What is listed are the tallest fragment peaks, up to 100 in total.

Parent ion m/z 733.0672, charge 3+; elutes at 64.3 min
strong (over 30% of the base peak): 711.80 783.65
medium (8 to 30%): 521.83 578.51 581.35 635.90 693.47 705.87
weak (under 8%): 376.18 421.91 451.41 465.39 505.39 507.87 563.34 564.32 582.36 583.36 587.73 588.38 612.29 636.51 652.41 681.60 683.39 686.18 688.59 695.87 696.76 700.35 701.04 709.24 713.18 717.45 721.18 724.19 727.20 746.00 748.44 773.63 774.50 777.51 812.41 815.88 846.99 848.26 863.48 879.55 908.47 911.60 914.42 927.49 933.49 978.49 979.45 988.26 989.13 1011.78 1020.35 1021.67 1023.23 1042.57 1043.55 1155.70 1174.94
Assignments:
376.18	y1
465.39	b5++
505.39	y2
521.83	y6++ or b6++
578.51	y7++ or b7++
635.90	b8++
693.47	b9++
773.63	b10++
812.41	y4
927.49	y5
Candidates:
1) (tmt)-K(tmt)APSSLIDDC(cam)M(ox)EK(tmt) [99%]
Mods: a TMT 6/10/11-plex tag on the N-terminus, a TMT 6/10/11-plex tag on K1, carbamidomethylation on C10, oxidation on M11 and a TMT 6/10/11-plex tag on K13; Theoretical neutral mass: 2196.1739 Da; Precursor mass error: +2.7 ppm; Explained intensity: 18%; Bond coverage: 6 of 12; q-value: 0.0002; Protein: TBC1 domain family member 4 (TBC1D4, O60343); Residues: 216-228; Stretches of unproven order: K1-S5, L6-D8

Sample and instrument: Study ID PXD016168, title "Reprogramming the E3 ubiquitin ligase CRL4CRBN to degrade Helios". The biological material was derived from Homo sapiens. Sample details: run type: fraction series; strain: Jurkat; material: cells; health: T-cell acute lymphoblastic leukemia cell line; time: 4 hours; tmt channels: vehicle (DMSO) x3, ALV1 1 µM, ALV2 1 µM; fraction: 24. For digestion, trypsin was used. The mass spectrometer used was Orbitrap Fusion Lumos, with CID as the fragmentation method. Low-resolution MS/MS; allow 0.5 m/z on fragment masses.